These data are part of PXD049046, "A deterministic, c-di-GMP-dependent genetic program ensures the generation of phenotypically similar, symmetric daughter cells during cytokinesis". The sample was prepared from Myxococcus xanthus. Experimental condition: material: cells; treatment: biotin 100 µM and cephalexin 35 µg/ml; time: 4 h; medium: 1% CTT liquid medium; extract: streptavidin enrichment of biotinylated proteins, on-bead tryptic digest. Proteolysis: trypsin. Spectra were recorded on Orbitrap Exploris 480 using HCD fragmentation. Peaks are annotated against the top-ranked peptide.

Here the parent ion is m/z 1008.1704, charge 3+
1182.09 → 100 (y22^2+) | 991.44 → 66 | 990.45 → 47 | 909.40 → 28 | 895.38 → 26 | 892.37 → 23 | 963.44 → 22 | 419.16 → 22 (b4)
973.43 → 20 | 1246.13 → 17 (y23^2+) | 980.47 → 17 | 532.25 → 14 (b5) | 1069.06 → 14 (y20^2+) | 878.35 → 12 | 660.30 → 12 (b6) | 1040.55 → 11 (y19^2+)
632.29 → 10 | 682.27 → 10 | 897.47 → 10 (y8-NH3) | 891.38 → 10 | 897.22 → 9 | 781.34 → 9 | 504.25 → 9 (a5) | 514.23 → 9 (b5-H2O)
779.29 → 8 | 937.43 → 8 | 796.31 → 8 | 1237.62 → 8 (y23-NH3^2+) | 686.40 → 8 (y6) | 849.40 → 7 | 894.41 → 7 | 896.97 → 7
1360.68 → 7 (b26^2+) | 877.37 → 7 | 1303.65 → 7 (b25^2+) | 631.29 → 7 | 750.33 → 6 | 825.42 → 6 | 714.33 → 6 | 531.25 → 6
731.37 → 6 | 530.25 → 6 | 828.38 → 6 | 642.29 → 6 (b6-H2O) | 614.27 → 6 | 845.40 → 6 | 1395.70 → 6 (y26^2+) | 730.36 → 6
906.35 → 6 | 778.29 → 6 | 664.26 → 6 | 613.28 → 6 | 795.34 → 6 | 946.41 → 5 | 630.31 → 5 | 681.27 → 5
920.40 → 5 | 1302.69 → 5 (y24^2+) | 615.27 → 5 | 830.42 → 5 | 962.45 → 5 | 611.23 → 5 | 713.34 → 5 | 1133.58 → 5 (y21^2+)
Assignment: TMADIQPEGPPPRPAAMGQYEVGIVNQR [90%]
Mods: none
Molecular formula: C130H208N38O41S2
Matched intensity: 35%
Bonds covered: 10 of 27
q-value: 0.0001
From protein: Uncharacterized protein (BHS09_30440, A0AAE6G4U0)
Location: 56-83
Species: Myxococcus xanthus
Measured neutral mass: 3021.489 Da
Stretches of unproven order: T1-M2, A3-D4, P10-V22, G23-V25, Q27-R28